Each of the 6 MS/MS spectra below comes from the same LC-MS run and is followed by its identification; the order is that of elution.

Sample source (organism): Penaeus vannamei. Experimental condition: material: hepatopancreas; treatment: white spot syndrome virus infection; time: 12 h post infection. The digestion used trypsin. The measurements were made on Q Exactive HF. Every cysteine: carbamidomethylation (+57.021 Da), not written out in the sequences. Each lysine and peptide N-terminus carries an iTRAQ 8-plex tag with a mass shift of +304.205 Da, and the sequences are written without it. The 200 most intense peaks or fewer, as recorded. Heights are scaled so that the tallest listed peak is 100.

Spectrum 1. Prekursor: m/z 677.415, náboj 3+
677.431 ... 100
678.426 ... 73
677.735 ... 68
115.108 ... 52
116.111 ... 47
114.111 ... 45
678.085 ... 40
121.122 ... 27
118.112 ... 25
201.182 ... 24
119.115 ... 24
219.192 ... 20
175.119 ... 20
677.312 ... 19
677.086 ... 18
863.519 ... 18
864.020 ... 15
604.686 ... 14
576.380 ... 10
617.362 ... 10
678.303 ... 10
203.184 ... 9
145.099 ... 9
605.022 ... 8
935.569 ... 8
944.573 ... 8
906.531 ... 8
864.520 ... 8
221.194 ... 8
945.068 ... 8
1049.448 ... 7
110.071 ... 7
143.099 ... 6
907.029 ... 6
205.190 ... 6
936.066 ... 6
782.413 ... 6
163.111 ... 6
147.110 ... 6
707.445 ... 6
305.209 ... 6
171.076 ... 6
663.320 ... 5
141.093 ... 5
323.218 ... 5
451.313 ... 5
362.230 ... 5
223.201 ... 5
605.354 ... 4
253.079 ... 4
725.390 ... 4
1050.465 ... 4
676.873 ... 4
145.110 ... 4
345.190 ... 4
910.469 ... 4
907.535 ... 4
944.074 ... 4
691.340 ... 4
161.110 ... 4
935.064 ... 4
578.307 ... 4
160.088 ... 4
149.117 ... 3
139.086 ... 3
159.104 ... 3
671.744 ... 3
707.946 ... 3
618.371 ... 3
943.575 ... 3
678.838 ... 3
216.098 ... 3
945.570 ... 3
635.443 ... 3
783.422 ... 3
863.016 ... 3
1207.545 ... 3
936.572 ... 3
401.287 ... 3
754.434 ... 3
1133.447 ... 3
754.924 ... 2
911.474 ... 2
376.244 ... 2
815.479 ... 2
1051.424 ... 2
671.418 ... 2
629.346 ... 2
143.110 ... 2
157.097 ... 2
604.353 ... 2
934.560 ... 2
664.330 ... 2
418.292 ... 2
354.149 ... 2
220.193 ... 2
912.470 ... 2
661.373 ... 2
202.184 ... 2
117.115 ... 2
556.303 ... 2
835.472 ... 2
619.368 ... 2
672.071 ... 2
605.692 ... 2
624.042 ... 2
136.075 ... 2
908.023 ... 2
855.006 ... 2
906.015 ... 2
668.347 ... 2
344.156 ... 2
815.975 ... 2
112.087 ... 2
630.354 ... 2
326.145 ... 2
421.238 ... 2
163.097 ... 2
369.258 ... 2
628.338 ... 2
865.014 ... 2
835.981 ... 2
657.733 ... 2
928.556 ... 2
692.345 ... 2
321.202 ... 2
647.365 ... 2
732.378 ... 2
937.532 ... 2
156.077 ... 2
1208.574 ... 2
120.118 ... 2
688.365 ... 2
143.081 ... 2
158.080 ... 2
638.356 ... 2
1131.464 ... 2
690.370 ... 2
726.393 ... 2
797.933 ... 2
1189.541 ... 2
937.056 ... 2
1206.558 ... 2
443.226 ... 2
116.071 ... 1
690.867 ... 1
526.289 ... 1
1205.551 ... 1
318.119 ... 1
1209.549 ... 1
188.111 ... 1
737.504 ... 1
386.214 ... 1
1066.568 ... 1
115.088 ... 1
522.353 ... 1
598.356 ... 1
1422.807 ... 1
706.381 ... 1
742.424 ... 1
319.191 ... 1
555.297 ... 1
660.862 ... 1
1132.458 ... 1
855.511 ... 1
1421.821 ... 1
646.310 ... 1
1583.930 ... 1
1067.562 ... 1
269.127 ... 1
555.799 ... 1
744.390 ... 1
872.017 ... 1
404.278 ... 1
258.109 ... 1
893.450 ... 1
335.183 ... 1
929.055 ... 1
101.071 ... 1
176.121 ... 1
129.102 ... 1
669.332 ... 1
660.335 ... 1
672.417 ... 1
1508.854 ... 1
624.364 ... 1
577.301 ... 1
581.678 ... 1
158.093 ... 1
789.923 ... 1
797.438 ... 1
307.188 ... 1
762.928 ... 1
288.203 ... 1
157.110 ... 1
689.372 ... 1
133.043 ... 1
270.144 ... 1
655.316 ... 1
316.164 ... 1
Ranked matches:
- KEKDSELLR | 0.95
Annotation: 175.119 [y1]; 288.203 [y2]; 401.287 [y3]; 617.362 [y5]; 732.378 [y6]; 647.365 [y8(2+)]; 737.504 [b1]; 369.258 [b1(2+)]; 707.445 [b4(2+)]; 815.479 [b6(2+)]; 872.017 [b7(2+)]; 928.556 [b8(2+)]; 157.110 [y1-H2O]; 158.093 [y1-NH3]; 638.356 [y8-H2O(2+)]; 863.016 [b7-H2O(2+)]; 863.519 [b7-NH3(2+)]; 671.418 [parent-H2O(3+)]; 671.744 [parent-NH3(3+)]; 112.087 [R-NH3 immonium]; 305.209 [intact tag]; 114.111 [reporter ion]; 115.108 [reporter ion]; 116.111 [reporter ion]; 117.115 [reporter ion]; 118.112 [reporter ion]; 119.115 [reporter ion]; 120.118 [reporter ion]; 121.122 [reporter ion]; 176.121 [y1 isotope]; 618.371 [y5 isotope]; 707.946 [b4(2+) isotope]; 815.975 [b6(2+) isotope]; 864.020 [b7-NH3(2+) isotope]; 864.520 [b7-NH3(2+) 2nd isotope]; 929.055 [b8(2+) isotope]

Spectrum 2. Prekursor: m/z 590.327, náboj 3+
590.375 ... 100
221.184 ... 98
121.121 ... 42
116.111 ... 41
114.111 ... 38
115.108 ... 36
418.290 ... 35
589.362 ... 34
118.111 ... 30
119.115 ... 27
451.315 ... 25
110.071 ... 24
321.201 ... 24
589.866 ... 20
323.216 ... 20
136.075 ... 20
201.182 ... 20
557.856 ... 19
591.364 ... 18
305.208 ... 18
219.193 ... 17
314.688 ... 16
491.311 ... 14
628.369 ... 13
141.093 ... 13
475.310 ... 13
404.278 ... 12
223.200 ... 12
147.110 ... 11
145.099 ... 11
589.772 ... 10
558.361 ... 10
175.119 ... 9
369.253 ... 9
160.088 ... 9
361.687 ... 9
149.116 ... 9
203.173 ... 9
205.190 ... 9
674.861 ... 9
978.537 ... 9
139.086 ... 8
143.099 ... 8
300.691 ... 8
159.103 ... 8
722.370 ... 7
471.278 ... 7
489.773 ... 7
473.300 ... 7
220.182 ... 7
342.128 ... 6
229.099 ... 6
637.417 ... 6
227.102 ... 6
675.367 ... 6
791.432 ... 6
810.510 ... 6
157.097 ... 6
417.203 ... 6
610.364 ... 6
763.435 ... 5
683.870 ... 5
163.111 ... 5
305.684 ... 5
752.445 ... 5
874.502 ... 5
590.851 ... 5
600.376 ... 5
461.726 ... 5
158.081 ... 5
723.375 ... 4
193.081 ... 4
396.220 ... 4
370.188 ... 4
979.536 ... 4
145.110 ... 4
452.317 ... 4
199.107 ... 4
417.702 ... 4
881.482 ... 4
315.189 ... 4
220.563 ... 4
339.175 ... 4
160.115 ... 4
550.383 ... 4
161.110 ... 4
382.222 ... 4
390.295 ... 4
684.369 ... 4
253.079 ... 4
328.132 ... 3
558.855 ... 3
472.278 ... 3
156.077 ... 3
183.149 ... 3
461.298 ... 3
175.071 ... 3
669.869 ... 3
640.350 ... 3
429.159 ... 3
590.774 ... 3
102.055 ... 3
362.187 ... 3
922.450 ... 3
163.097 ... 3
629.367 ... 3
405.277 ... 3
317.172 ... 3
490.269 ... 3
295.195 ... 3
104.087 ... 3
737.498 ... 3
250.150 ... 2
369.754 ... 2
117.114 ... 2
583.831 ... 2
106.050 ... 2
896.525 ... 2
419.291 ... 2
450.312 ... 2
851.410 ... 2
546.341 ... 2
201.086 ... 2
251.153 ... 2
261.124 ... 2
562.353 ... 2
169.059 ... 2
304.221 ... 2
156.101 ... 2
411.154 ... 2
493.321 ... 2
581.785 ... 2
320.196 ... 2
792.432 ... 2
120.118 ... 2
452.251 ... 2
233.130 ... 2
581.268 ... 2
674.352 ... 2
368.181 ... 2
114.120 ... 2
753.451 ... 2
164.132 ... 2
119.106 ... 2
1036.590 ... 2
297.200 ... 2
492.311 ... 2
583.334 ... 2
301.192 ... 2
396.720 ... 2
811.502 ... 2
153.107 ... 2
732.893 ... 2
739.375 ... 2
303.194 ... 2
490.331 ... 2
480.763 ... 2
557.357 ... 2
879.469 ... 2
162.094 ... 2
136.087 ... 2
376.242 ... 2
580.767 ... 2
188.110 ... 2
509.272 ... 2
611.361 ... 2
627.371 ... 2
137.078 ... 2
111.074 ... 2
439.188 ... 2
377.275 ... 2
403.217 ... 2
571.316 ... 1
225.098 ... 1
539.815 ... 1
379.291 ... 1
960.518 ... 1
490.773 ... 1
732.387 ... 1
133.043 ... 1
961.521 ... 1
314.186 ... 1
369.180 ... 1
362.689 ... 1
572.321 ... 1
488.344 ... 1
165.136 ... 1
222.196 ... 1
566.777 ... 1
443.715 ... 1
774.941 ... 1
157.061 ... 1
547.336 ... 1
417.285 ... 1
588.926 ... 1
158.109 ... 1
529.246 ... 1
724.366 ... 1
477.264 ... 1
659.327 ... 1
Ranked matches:
- VSHYPEDSVK | 0.99
Annotation: 451.315 [y1]; 550.383 [y2]; 637.417 [y3]; 752.445 [y4]; 881.482 [y5]; 978.537 [y6]; 489.773 [y6(2+)]; 404.278 [b1]; 491.311 [b2]; 628.369 [b3]; 314.688 [b3(2+)]; 791.432 [b4]; 396.220 [b4(2+)]; 566.777 [b7(2+)]; 960.518 [y6-H2O]; 480.763 [y6-H2O(2+)]; 473.300 [b2-H2O]; 610.364 [b3-H2O]; 305.684 [b3-H2O(2+)]; 600.376 [a3]; 763.435 [a4]; 342.128 [internal PED]; 429.159 [internal PEDS]; 102.055 [E immonium]; 110.071 [H immonium]; 136.075 [Y immonium]; 114.111 [reporter ion]; 114.120 [reporter ion]; 115.108 [reporter ion]; 116.111 [reporter ion]; 117.114 [reporter ion]; 118.111 [reporter ion]; 119.106 [reporter ion]; 119.115 [reporter ion]; 120.118 [reporter ion]; 121.121 [reporter ion]; 111.074 [H immonium isotope]; 137.078 [Y immonium isotope]; 315.189 [b3(2+) isotope]; 396.720 [b4(2+) isotope]; 405.277 [b1 isotope]; 452.317 [y1 isotope]; 492.311 [b2 isotope]; 611.361 [b3-H2O isotope]; 629.367 [b3 isotope]; 753.451 [y4 isotope]; 792.432 [b4 isotope]; 961.521 [y6-H2O isotope]; 979.536 [y6 isotope]

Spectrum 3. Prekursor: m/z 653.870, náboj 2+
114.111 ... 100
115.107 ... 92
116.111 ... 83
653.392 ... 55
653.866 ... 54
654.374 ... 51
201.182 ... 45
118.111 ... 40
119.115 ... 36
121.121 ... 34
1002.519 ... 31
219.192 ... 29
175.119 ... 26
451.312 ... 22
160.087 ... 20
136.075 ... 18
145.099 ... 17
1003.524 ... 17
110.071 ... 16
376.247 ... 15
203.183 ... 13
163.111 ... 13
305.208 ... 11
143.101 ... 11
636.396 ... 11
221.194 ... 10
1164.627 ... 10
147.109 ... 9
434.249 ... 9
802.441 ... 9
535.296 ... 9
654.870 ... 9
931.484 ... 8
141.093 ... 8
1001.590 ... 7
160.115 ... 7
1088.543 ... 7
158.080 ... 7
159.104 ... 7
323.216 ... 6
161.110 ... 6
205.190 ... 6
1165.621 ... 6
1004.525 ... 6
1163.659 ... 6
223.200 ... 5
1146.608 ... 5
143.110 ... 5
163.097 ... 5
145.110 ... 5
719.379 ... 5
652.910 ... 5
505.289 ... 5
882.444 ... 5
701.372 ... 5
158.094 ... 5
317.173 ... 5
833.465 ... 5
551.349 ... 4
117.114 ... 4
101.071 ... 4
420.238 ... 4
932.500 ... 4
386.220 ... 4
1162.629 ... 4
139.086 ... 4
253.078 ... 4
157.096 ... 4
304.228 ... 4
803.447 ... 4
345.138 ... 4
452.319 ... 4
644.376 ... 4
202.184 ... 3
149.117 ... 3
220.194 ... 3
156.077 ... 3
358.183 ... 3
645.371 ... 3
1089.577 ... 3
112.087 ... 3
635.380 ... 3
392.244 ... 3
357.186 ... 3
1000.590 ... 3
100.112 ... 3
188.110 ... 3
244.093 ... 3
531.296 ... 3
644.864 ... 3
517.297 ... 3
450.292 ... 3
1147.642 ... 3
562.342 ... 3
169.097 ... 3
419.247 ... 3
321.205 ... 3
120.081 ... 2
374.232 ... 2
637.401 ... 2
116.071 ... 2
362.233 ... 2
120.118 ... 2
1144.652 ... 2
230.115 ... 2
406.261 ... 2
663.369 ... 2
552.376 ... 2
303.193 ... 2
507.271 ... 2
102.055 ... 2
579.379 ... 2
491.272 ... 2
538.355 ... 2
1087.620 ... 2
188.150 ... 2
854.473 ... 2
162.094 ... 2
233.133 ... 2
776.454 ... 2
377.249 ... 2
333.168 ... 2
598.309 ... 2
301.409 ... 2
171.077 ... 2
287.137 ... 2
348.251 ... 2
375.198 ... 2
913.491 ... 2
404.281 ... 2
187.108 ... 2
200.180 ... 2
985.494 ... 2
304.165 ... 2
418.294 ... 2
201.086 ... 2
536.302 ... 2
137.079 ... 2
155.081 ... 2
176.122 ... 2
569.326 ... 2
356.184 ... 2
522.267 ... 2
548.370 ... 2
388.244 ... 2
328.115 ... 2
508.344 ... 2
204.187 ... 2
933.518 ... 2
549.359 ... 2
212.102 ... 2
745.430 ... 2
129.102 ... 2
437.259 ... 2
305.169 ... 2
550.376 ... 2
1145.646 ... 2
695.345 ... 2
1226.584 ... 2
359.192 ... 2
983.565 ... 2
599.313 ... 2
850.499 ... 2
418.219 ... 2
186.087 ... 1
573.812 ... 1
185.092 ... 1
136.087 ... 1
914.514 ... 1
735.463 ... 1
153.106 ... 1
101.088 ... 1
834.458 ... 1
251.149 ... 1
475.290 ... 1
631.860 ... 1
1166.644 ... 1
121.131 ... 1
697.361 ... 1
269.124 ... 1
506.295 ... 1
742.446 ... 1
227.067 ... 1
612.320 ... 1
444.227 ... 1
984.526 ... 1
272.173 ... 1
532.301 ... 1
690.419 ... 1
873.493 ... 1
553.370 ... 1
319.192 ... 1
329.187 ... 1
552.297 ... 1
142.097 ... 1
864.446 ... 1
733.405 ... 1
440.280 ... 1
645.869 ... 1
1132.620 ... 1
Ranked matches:
- AEGTLGVAER | 0.90
Annotation: 175.119 [y1]; 304.165 [y2]; 375.198 [y3]; 531.296 [y5]; 644.376 [y6]; 745.430 [y7]; 802.441 [y8]; 931.484 [y9]; 376.247 [b1]; 505.289 [b2]; 663.369 [b4]; 776.454 [b5]; 833.465 [b6]; 1132.620 [b9]; 158.094 [y1-NH3]; 287.137 [y2-NH3]; 357.186 [y3-H2O]; 913.491 [y9-H2O]; 914.514 [b7-H2O]; 348.251 [a1]; 644.864 [parent-H2O(2+)]; 653.866 [parent(2+)]; 102.055 [E immonium]; 112.087 [R-NH3 immonium]; 114.111 [reporter ion]; 115.107 [reporter ion]; 116.111 [reporter ion]; 117.114 [reporter ion]; 118.111 [reporter ion]; 119.115 [reporter ion]; 120.118 [reporter ion]; 121.121 [reporter ion]; 176.122 [y1 isotope]; 377.249 [b1 isotope]; 506.295 [b2 isotope]; 532.301 [y5 isotope]; 645.371 [parent-H2O(2+) isotope]; 645.869 [parent-H2O(2+) 2nd isotope]; 803.447 [y8 isotope]

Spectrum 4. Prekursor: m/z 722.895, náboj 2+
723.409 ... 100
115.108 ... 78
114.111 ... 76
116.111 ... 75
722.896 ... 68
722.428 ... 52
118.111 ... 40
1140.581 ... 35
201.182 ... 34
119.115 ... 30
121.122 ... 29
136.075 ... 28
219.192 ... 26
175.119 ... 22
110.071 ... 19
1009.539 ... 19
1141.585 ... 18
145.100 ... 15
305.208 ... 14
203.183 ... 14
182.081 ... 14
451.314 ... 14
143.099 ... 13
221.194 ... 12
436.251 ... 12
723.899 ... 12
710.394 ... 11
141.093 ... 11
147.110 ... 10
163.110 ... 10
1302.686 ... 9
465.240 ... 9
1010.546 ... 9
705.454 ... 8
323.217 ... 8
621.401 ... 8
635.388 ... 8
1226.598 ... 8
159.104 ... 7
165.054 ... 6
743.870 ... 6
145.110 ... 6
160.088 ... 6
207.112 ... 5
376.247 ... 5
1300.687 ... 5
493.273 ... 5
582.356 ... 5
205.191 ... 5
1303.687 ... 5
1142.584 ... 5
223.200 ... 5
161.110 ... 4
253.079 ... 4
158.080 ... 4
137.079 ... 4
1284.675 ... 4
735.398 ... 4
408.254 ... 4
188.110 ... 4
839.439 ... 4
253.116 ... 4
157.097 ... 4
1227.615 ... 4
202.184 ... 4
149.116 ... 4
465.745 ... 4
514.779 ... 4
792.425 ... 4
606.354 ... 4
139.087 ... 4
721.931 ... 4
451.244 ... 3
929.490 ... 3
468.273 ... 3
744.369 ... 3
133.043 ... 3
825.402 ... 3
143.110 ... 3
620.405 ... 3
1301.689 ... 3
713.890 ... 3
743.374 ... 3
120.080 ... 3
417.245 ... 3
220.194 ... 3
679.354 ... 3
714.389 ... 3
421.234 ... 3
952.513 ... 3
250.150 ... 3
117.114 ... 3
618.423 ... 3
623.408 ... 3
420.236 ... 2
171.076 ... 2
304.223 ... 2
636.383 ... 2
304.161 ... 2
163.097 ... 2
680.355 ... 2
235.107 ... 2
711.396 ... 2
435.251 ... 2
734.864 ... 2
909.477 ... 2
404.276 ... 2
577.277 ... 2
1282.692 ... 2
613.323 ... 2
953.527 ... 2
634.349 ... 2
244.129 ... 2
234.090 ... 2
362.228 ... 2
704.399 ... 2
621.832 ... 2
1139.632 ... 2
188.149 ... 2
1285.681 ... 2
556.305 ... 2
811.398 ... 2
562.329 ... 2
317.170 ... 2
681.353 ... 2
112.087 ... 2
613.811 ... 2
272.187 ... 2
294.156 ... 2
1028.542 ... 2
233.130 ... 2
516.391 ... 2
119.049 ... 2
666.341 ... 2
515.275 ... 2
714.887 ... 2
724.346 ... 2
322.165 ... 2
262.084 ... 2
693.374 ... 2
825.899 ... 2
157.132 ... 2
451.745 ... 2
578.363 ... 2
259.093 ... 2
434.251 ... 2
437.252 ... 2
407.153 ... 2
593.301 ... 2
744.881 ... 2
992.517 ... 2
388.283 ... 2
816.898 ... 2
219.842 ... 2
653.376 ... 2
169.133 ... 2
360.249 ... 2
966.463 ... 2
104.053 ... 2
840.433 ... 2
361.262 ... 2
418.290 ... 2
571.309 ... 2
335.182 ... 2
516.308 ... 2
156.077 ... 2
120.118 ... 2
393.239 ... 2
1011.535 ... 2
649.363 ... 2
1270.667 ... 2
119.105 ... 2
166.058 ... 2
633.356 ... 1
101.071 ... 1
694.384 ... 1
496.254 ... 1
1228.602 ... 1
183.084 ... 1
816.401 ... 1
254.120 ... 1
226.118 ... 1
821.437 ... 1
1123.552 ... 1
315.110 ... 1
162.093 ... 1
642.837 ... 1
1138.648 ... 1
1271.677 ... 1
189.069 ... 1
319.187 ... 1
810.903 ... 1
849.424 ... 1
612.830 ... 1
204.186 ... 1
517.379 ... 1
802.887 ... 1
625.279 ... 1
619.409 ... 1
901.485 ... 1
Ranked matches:
- MGLEGHVIER | 0.99
Annotation: 175.119 [y1]; 304.161 [y2]; 417.245 [y3]; 516.308 [y4]; 653.376 [y5]; 710.394 [y6]; 839.439 [y7]; 952.513 [y8]; 1009.539 [y9]; 436.251 [b1]; 493.273 [b2]; 606.354 [b3]; 735.398 [b4]; 792.425 [b5]; 929.490 [b6]; 465.240 [b6(2+)]; 1028.542 [b7]; 514.779 [b7(2+)]; 571.309 [b8(2+)]; 1270.667 [b9]; 693.374 [y6-NH3]; 821.437 [y7-H2O]; 992.517 [y9-NH3]; 408.254 [a1]; 578.363 [a3]; 901.485 [a6]; 713.890 [parent-H2O(2+)]; 722.896 [parent(2+)]; 294.156 [internal GHV]; 104.053 [M immonium]; 110.071 [H immonium]; 112.087 [R-NH3 immonium]; 114.111 [reporter ion]; 115.108 [reporter ion]; 116.111 [reporter ion]; 117.114 [reporter ion]; 118.111 [reporter ion]; 119.105 [reporter ion]; 119.115 [reporter ion]; 120.118 [reporter ion]; 121.122 [reporter ion]; 437.252 [b1 isotope]; 465.745 [b6(2+) isotope]; 711.396 [y6 isotope]; 714.389 [parent-H2O(2+) isotope]; 714.887 [parent-H2O(2+) 2nd isotope]; 1010.546 [y9 isotope]; 1271.677 [b9 isotope]

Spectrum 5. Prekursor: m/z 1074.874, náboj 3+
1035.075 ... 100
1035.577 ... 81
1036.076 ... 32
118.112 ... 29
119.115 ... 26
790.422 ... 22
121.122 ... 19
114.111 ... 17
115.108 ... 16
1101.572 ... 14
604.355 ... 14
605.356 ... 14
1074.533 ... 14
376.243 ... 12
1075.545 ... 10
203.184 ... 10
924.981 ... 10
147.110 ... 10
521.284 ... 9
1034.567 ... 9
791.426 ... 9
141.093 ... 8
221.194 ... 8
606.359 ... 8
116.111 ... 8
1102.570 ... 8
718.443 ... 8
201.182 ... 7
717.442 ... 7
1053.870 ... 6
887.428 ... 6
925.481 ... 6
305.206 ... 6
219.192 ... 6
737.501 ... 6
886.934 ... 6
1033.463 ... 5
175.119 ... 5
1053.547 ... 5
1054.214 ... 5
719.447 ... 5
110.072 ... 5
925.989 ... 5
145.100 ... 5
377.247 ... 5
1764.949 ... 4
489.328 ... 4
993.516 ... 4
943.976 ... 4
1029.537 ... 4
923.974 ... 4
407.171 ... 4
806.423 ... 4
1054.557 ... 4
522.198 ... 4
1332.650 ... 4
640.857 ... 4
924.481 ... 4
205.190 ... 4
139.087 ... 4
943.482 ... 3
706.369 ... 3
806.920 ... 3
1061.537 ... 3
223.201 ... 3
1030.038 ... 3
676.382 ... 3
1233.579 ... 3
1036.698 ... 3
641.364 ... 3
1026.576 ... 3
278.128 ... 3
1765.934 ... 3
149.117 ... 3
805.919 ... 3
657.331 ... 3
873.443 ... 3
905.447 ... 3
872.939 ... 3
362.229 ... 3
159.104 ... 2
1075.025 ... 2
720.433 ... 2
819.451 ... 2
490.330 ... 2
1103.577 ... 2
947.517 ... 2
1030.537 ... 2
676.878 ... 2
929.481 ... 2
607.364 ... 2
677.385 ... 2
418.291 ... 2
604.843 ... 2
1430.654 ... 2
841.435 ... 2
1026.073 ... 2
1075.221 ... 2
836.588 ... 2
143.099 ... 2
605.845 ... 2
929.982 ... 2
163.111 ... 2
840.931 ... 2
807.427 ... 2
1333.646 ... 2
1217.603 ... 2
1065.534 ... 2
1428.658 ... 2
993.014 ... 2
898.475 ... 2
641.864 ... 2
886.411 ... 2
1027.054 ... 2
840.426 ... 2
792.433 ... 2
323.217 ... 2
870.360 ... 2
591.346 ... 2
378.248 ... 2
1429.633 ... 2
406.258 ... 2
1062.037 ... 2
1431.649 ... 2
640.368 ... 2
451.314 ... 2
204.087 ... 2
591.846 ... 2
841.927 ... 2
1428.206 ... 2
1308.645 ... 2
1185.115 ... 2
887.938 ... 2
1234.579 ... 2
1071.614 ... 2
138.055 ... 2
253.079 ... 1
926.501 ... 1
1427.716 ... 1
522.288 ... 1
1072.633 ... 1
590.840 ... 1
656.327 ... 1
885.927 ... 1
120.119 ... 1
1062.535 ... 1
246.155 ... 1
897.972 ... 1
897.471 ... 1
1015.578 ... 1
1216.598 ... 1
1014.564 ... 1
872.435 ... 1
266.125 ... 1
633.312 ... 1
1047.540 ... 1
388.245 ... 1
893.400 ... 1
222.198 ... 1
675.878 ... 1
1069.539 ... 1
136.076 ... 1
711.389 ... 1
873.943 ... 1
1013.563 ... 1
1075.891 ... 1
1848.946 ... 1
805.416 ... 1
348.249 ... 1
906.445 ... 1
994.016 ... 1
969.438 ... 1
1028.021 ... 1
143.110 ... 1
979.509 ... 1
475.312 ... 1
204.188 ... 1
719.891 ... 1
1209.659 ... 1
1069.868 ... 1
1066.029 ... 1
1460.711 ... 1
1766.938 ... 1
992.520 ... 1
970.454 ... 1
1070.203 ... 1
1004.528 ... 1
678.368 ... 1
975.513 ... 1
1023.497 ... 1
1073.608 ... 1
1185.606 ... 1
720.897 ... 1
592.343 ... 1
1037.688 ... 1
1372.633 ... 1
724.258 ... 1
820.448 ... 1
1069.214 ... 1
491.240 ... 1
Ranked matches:
- TDGQLQM[Oxidation]YDTTKDPVDGPYNIAR | 0.99
Annotation: 175.119 [y1]; 246.155 [y2]; 790.422 [y7]; 905.447 [y8]; 1004.528 [y9]; 1101.572 [y10]; 1216.598 [y11]; 406.258 [b1]; 521.284 [b2]; 706.369 [b4]; 819.451 [b5]; 947.517 [b6]; 1372.633 [b9]; 1061.537 [b13(2+)]; 1308.645 [b9-CH4SO]; 678.368 [a4]; 1053.547 [parent-CH4SO(3+)]; 1069.214 [parent-NH3(3+)]; 136.076 [Y immonium]; 114.111 [reporter ion]; 115.108 [reporter ion]; 116.111 [reporter ion]; 118.112 [reporter ion]; 119.115 [reporter ion]; 120.119 [reporter ion]; 121.122 [reporter ion]; 522.288 [b2 isotope]; 791.426 [y7 isotope]; 792.433 [y7 2nd isotope]; 820.448 [b5 isotope]; 906.445 [y8 isotope]; 1062.037 [b13(2+) isotope]; 1062.535 [b13(2+) 2nd isotope]; 1069.539 [parent-NH3(3+) isotope]; 1069.868 [parent-NH3(3+) 2nd isotope]; 1070.203 [parent-NH3(3+) 3rd isotope]; 1102.570 [y10 isotope]; 1103.577 [y10 2nd isotope]; 1217.603 [y11 isotope]

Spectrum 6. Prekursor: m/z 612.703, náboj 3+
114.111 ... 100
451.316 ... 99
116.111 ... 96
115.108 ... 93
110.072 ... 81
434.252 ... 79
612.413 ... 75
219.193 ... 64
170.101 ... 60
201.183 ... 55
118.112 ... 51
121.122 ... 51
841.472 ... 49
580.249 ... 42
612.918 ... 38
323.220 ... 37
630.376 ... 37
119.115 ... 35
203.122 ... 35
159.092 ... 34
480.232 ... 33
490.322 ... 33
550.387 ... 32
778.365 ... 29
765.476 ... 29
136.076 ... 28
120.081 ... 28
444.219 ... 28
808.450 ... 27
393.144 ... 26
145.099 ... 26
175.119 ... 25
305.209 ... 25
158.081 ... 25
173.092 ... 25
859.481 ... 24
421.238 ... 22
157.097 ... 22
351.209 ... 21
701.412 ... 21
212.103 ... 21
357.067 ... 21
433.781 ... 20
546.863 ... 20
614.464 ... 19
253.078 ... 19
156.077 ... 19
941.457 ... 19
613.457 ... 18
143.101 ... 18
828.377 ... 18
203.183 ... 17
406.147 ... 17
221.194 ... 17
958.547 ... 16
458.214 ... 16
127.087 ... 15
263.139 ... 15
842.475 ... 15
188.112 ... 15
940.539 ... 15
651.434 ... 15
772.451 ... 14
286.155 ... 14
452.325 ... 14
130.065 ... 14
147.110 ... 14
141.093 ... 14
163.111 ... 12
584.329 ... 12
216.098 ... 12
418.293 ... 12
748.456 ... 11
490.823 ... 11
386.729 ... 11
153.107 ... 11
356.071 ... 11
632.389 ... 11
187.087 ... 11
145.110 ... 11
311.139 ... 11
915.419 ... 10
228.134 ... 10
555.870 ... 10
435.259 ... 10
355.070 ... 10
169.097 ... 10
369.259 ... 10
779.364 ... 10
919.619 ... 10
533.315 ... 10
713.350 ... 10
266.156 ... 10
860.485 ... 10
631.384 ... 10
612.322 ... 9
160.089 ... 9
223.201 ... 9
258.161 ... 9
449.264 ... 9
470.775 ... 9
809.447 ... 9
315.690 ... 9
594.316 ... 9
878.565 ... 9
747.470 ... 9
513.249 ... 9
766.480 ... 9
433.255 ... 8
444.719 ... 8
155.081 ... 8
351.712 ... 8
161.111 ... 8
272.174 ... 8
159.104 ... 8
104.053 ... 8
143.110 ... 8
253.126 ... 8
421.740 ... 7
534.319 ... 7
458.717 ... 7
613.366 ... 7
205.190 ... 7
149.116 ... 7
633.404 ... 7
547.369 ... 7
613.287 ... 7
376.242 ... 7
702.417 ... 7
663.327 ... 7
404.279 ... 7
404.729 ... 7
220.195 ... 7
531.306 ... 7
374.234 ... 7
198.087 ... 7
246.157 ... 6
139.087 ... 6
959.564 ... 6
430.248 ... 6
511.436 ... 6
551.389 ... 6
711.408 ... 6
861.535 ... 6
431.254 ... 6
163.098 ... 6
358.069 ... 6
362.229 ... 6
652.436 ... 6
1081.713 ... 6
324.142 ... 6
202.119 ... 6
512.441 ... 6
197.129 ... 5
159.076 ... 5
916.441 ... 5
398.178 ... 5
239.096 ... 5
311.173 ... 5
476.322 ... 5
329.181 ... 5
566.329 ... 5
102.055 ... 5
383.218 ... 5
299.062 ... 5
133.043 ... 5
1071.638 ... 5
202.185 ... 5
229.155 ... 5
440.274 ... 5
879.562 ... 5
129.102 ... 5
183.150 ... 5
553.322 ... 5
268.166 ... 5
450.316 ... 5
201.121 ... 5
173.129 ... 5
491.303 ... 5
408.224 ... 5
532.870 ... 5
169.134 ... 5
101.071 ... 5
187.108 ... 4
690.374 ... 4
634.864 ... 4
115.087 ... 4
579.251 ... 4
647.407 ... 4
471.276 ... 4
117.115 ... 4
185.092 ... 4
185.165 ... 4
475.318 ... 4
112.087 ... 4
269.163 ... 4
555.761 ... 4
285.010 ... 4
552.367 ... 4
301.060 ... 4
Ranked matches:
- EPVAASVINTVK | 0.99
Annotation: 451.316 [y1]; 550.387 [y2]; 651.434 [y3]; 765.476 [y4]; 878.565 [y5]; 434.252 [b1]; 531.306 [b2]; 630.376 [b3]; 701.412 [b4]; 772.451 [b5]; 859.481 [b6]; 958.547 [b7]; 1071.638 [b8]; 747.470 [y4-H2O]; 748.456 [y4-NH3]; 374.234 [y4-H2O(2+)]; 861.535 [y5-NH3]; 841.472 [b6-H2O]; 940.539 [b7-H2O]; 268.166 [internal PVA]; 311.173 [internal INT-H2O]; 329.181 [internal INT]; 102.055 [E immonium]; 114.111 [reporter ion]; 115.108 [reporter ion]; 116.111 [reporter ion]; 117.115 [reporter ion]; 118.112 [reporter ion]; 119.115 [reporter ion]; 121.122 [reporter ion]; 435.259 [b1 isotope]; 551.389 [y2 isotope]; 631.384 [b3 isotope]; 652.436 [y3 isotope]; 702.417 [b4 isotope]; 766.480 [y4 isotope]; 842.475 [b6-H2O isotope]; 860.485 [b6 isotope]; 879.562 [y5 isotope]